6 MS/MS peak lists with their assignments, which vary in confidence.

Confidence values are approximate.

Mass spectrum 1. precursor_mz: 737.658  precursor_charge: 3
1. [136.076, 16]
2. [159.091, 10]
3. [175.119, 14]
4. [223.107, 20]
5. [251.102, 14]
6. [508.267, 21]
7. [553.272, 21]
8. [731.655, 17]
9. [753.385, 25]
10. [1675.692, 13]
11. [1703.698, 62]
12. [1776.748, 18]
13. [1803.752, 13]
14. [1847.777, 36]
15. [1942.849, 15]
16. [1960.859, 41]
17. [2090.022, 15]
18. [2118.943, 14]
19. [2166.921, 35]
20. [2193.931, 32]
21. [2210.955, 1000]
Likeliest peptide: SYIATQGC[Carbamidomethyl]LQNTVNDFWR with a calcium ion in place of two protons (+37.947 Da) (unlocalised)
Probability: 0.40
Other candidates: other [0.60]
Fragment ions: 2210.96 [parent], 1703.70 [b15], 1960.86 [y16], 1847.78 [y15], 508.27 [y3], 223.11 [a2], 1776.75 [y14], 731.66 [parent-18^3+], 136.08 [immonium Y], 1942.85 [y16-18], 251.10 [b2], 175.12 [y1], 1675.69 [y13], 159.09 [immonium W]

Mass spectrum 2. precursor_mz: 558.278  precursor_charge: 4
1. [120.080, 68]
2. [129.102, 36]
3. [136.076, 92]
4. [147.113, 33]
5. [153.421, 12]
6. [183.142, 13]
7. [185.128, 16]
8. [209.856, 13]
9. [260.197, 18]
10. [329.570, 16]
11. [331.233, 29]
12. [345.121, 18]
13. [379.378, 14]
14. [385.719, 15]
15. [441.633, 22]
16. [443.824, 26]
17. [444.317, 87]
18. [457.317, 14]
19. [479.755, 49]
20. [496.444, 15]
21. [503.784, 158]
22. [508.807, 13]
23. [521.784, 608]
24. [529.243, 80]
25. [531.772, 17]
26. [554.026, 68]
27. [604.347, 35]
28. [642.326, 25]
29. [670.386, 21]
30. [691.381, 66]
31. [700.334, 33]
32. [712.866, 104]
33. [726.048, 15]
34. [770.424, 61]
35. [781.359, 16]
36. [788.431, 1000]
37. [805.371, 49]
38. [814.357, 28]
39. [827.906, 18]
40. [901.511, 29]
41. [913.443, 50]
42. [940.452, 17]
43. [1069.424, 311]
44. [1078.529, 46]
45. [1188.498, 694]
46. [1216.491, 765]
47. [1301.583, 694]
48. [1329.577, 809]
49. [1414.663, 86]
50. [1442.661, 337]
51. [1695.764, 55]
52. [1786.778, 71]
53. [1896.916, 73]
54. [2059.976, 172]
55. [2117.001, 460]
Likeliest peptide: LGYAGNTEPQFIIPSC[Carbamidomethyl]IAIK with a calcium ion in place of two protons (+37.947 Da) (unlocalised)
Probability: 0.90
Fragment ions: 788.43 [y7], 1329.58 [b12], 1216.49 [b11], 1188.50 [a11], 1301.58 [a12], 2117.00 [y19], 1442.66 [b13], 1069.42 [b10], 2059.98 [y18], 136.08 [immonium Y], 444.32 [y4], 1414.66 [a13], 529.24 [PSC[Carbamidomethyl]IA internal], 1896.92 [y17], 1786.78 [b16], 120.08 [immonium F], 691.38 [y6], 770.42 [y7-18], 913.44 [y16^2+], 129.10 [y1-18], 604.35 [y5], 147.11 [y1], 331.23 [y3], 901.51 [y8], 642.33 [PSC[Carbamidomethyl]IAI internal], 260.20 [y2], 345.12 [PSC[Carbamidomethyl] internal], 827.91 [y14^2+], 940.45 [y17-17^2+], 185.13 [IA internal]

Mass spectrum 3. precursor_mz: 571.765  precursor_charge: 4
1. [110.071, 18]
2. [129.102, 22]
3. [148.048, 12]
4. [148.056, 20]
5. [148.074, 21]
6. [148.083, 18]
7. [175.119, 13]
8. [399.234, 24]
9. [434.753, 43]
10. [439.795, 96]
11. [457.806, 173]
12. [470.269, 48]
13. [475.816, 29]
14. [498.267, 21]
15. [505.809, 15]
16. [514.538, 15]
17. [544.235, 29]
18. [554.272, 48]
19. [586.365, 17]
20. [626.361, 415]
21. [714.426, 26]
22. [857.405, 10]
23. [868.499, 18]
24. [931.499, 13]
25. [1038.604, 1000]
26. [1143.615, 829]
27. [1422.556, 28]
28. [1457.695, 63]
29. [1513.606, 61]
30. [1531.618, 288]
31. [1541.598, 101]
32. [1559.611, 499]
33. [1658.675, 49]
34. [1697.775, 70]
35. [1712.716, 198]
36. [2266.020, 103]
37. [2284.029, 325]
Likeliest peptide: unidentified

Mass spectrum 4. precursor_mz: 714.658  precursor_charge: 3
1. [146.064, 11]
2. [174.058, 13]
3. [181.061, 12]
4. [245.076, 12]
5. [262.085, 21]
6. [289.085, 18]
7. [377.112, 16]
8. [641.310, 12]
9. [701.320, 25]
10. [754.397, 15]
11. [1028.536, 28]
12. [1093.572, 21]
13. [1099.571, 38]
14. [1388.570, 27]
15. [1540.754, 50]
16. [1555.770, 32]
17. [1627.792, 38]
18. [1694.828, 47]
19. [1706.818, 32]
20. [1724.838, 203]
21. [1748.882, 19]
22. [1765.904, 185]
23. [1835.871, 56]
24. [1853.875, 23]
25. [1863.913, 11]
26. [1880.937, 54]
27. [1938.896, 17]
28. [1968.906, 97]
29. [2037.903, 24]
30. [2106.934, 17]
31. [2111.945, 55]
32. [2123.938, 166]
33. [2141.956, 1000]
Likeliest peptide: MDEPS[Phospho]PLAQPLELNQHSR
Probability: 0.45
Other candidates: other [0.55]
Fragment ions: 2141.96 [parent], 1388.57 [b12], 1093.57 [y9], 1748.88 [y15-18], 754.40 [y6], 641.31 [y5]

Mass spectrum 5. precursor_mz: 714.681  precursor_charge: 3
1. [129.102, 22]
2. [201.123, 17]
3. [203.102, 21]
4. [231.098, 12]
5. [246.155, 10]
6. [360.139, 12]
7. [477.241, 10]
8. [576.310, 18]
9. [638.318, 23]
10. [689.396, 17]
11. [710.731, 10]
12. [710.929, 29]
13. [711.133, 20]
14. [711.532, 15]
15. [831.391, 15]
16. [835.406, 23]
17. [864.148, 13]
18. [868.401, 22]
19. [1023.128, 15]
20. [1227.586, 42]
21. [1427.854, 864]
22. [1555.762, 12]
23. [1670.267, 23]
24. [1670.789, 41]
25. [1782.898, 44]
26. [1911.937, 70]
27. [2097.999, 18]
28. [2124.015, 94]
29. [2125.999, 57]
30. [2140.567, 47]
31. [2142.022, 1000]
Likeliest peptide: TEELNKEVASNSELVQSSR with a sodium ion in place of a proton (+21.982 Da) (unlocalised)
Probability: 0.40
Other candidates: other [0.60]
Fragment ions: 2142.02 [parent], 1911.94 [y17], 1782.90 [y16], 835.41 [y15^2+], 203.10 [a2], 576.31 [y5], 689.40 [y6], 360.14 [b3], 231.10 [b2], 1555.76 [y14], 477.24 [y4]

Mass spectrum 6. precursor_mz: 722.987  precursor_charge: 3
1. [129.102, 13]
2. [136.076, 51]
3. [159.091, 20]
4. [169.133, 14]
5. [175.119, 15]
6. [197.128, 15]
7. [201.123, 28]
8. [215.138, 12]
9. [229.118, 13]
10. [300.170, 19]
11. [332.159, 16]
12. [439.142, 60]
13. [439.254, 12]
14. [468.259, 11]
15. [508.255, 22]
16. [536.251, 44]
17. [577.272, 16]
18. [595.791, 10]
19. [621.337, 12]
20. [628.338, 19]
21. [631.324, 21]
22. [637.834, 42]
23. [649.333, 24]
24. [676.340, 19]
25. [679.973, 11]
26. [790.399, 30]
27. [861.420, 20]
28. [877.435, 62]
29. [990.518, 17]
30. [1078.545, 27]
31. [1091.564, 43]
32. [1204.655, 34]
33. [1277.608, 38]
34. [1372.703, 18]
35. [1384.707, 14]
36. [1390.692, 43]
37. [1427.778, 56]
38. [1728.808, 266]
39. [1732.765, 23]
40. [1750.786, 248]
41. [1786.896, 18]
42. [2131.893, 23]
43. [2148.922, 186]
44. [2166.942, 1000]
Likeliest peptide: EATDPRPC[Carbamidomethyl]EVENAVESWR and a sodium ion in place of a proton (+21.982 Da), position not fixed by the fragments
Probability: 0.40
Other candidates: other [0.60]
Fragment ions: 2166.94 [parent], 1750.79 [y14], 1732.77 [y14-18], 159.09 [immonium W], 861.42 [y7], 676.34 [y5], 577.27 [y4], 175.12 [y1], 679.97 [y17^3+]

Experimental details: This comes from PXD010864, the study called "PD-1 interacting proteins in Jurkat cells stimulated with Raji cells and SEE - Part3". Source species: Homo sapiens. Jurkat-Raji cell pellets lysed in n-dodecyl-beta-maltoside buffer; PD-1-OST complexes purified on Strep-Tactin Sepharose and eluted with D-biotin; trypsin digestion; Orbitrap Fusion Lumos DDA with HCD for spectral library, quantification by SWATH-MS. For digestion, trypsin was used. Source instrument: Orbitrap Fusion Lumos. Note that fragments of known charge are reported as if singly charged.